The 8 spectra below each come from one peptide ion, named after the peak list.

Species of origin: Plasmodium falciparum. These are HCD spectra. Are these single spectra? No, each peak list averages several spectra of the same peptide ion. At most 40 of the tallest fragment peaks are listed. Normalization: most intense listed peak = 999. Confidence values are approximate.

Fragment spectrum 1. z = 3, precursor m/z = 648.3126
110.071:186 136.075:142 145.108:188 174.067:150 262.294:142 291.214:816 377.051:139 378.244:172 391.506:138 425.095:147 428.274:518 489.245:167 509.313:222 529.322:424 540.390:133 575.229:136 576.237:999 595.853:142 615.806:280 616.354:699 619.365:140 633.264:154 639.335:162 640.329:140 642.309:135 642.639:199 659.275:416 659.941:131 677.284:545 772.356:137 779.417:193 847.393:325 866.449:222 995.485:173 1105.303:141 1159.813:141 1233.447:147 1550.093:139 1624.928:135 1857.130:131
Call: [iTRAQ4plex]-DNSDTLGTESYSTHK[iTRAQ4plex]
Probability: 99%
Modified residues: an iTRAQ 4-plex tag on the N-terminus and an iTRAQ 4-plex tag on K15
Calculated monoisotopic mass: 1941.9159 Da
Identified fragments:
| m/z | ion |
|---|---|
| 110.071 | H immonium |
| 136.075 | Y immonium |
| 145.108 | cleaved tag |
| 291.214 | y1 |
| 428.274 | y2 |
| 489.245 | y7-H2O²⁺ |
| 529.322 | y3 |
| 576.237 | b4 |
| 616.354 | y4 |
| 642.309 | precursor-H2O³⁺ |
| 642.639 | precursor-NH3³⁺ |
| 659.275 | b5-H2O |
| 677.284 | b5 |
| 772.356 | b6-H2O |
| 779.417 | y5 |
| 847.393 | b7 |
| 866.449 | y6 |
| 995.485 | y7 |

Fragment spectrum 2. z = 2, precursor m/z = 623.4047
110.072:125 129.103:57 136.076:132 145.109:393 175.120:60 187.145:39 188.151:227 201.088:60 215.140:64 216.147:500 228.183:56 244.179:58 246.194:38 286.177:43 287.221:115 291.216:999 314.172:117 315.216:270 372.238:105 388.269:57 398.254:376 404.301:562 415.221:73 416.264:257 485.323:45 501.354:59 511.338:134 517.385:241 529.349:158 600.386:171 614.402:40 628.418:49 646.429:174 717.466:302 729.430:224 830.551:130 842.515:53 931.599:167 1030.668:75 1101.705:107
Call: [iTRAQ4plex]-AVTLAEIIK[iTRAQ4plex]
Probability: 99%
Modified residues: an iTRAQ 4-plex tag on the N-terminus and an iTRAQ 4-plex tag on K9
Calculated monoisotopic mass: 1244.7948 Da
Identified fragments:
| m/z | ion |
|---|---|
| 145.109 | cleaved tag |
| 187.145 | internal TL-CO |
| 188.151 | a1 |
| 201.088 | internal AE |
| 215.140 | internal TL |
| 216.147 | b1 |
| 286.177 | internal TLA |
| 287.221 | a2 |
| 291.216 | y1 |
| 314.172 | internal LAE |
| 315.216 | b2 |
| 388.269 | a3 |
| 398.254 | b3-H2O |
| 404.301 | y2 |
| 415.221 | internal TLAE |
| 416.264 | b3 |
| 501.354 | a4 |
| 511.338 | b4-H2O |
| 517.385 | y3 |
| 529.349 | b4 |
| 600.386 | b5 |
| 614.402 | precursor-H2O²⁺ |
| 628.418 | y4-H2O |
| 646.429 | y4 |
| 717.466 | y5 |
| 729.430 | b6 |
| 830.551 | y6 |
| 842.515 | b7 |
| 931.599 | y7 |
| 1030.668 | y8 |

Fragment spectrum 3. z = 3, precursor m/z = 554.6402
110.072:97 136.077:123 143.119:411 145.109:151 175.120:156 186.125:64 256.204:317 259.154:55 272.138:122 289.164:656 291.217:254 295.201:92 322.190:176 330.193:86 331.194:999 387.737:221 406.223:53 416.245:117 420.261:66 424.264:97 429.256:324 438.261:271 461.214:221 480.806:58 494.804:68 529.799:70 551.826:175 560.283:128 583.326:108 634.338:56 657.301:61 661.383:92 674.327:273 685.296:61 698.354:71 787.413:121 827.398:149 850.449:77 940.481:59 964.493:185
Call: [iTRAQ4plex]-EK[iTRAQ4plex]DLTINVGDNR
Probability: 99%
Modified residues: an iTRAQ 4-plex tag on the N-terminus and an iTRAQ 4-plex tag on K2
Calculated monoisotopic mass: 1660.8988 Da
Identified fragments:
| m/z | ion |
|---|---|
| 145.109 | cleaved tag |
| 175.120 | y1 |
| 272.138 | y2-NH3 |
| 289.164 | y2 |
| 322.190 | b3-H2O²⁺ |
| 331.194 | b3²⁺ |
| 387.737 | b4²⁺ |
| 429.256 | b5-H2O²⁺ |
| 438.261 | b5²⁺ |
| 461.214 | y4 |
| 494.804 | b6²⁺ |
| 551.826 | b7²⁺ |
| 560.283 | y5 |
| 657.301 | y6-NH3 |
| 661.383 | b3 |
| 674.327 | y6 |
| 787.413 | y7 |

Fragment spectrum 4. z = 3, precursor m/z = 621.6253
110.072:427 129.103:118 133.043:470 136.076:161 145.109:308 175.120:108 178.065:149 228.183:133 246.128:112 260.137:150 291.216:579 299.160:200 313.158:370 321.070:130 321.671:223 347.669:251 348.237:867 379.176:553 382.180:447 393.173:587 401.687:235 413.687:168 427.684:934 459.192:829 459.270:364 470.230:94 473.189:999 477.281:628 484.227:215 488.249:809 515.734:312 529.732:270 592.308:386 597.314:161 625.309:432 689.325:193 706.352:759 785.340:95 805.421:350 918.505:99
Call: [iTRAQ4plex]-DLDHC[Carbamidomethyl]C[Carbamidomethyl]LVNDEGK[iTRAQ4plex]
Probability: 99%
Modified residues: an iTRAQ 4-plex tag on the N-terminus, carbamidomethylation on C5, carbamidomethylation on C6 and an iTRAQ 4-plex tag on K13
Calculated monoisotopic mass: 1861.8542 Da
Identified fragments:
| m/z | ion |
|---|---|
| 110.072 | H immonium |
| 133.043 | C(cam) immonium |
| 145.109 | cleaved tag |
| 260.137 | b1 |
| 291.216 | y1 |
| 313.158 | b4²⁺ |
| 321.070 | internal C[Carbamidomethyl]C[Carbamidomethyl] |
| 348.237 | y2 |
| 393.173 | b5²⁺ |
| 459.270 | y3-H2O |
| 473.189 | b6²⁺ |
| 477.281 | y3 |
| 488.249 | b3 |
| 529.732 | b7²⁺ |
| 592.308 | y4 |
| 597.314 | a4 |
| 625.309 | b4 |
| 689.325 | y5-NH3 |
| 706.352 | y5 |
| 785.340 | b5 |
| 805.421 | y6 |
| 918.505 | y7 |

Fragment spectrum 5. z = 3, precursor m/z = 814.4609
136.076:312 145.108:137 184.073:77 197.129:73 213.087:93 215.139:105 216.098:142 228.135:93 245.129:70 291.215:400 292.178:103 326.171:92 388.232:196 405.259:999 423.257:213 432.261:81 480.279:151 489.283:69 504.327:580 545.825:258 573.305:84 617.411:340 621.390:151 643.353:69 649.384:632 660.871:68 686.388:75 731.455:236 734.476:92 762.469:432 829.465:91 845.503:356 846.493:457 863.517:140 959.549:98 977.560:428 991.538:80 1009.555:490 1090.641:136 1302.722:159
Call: [iTRAQ4plex]-FLPFLTNIETLYNNLVNK[iTRAQ4plex]
Probability: 99%
Modified residues: an iTRAQ 4-plex tag on the N-terminus and an iTRAQ 4-plex tag on K18
Calculated monoisotopic mass: 2440.3610 Da
Identified fragments:
| m/z | ion |
|---|---|
| 136.076 | Y immonium |
| 145.108 | cleaved tag |
| 197.129 | internal LT-H2O |
| 215.139 | internal LT |
| 216.098 | internal TN |
| 228.135 | internal NI |
| 245.129 | internal PF |
| 291.215 | y1 |
| 292.178 | b1 |
| 388.232 | y2-NH3 |
| 405.259 | b2 |
| 423.257 | y6²⁺ |
| 504.327 | y3 |
| 573.305 | internal PFLTN |
| 617.411 | y4 |
| 621.390 | a4 |
| 649.384 | b4 |
| 686.388 | internal PFLTNI |
| 731.455 | y5 |
| 734.476 | a5 |
| 762.469 | b5 |
| 845.503 | y6 |
| 863.517 | b6 |
| 959.549 | b7-H2O |
| 977.560 | b7 |
| 991.538 | y7-NH3 |
| 1090.641 | b8 |
| 1302.722 | b10-H2O |

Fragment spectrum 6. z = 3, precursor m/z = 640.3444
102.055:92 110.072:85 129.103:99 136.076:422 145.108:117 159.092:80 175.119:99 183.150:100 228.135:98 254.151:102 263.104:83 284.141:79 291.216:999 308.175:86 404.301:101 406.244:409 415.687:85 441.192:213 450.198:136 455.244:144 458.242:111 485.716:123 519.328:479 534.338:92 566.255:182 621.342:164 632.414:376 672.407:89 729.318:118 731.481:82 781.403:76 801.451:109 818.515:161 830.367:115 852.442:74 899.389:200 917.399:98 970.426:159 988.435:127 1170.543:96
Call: [iTRAQ4plex]-FNC[Carbamidomethyl]YTSAISVLLDK[iTRAQ4plex]
Probability: 99%
Modified residues: an iTRAQ 4-plex tag on the N-terminus, carbamidomethylation on C3 and an iTRAQ 4-plex tag on K14
Calculated monoisotopic mass: 1918.0114 Da
Identified fragments:
| m/z | ion |
|---|---|
| 136.076 | Y immonium |
| 145.108 | cleaved tag |
| 291.216 | y1 |
| 406.244 | y2 |
| 519.328 | y3 |
| 566.255 | b3 |
| 632.414 | y4 |
| 729.318 | b4 |
| 731.481 | y5 |
| 818.515 | y6 |
| 830.367 | b5 |
| 899.389 | b6-H2O |
| 917.399 | b6 |
| 970.426 | b7-H2O |
| 988.435 | b7 |
| 1170.543 | b9-H2O |

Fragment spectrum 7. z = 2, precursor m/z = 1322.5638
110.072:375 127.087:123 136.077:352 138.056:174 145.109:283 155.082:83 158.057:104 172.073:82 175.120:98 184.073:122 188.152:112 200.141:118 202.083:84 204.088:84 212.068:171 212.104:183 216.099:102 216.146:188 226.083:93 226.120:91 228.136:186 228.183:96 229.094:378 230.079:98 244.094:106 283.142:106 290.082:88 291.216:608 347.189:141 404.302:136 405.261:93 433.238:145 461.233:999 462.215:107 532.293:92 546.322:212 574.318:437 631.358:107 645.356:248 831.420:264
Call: [iTRAQ4plex]-AMNIAADMC[Carbamidomethyl]C[Carbamidomethyl]HTNNNFIC[Carbamidomethyl]ETL
Probability: 90%
Modified residues: an iTRAQ 4-plex tag on the N-terminus, carbamidomethylation on C9, carbamidomethylation on C10 and carbamidomethylation on C18
Calculated monoisotopic mass: 2643.1130 Da
Identified fragments:
| m/z | ion |
|---|---|
| 110.072 | H immonium |
| 145.109 | cleaved tag |
| 188.152 | a1 |
| 216.146 | b1 |
| 347.189 | b2 |
| 433.238 | a3 |
| 461.233 | b3 |
| 546.322 | a4 |
| 574.318 | b4 |
| 645.356 | b5 |
| 831.420 | b7 |

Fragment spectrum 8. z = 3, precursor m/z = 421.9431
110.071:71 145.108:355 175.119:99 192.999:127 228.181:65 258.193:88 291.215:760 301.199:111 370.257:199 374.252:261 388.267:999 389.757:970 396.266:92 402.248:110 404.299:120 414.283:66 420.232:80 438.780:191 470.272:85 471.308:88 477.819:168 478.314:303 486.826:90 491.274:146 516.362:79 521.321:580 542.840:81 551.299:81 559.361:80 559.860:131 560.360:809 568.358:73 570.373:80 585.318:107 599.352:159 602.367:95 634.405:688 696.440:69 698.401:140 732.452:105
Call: [iTRAQ4plex]-FQALK[iTRAQ4plex]PK[iTRAQ4plex]
Probability: 99%
Modified residues: an iTRAQ 4-plex tag on the N-terminus, an iTRAQ 4-plex tag on K5 and an iTRAQ 4-plex tag on K7
Calculated monoisotopic mass: 1262.8076 Da
Identified fragments:
| m/z | ion |
|---|---|
| 145.108 | cleaved tag |
| 291.215 | y1 |
| 370.257 | y2-H2O |
| 388.267 | y2 |
| 414.283 | y5-NH3²⁺ |
| 420.232 | b2 |
| 438.780 | b5²⁺ |
| 486.826 | y6²⁺ |
| 491.274 | b3 |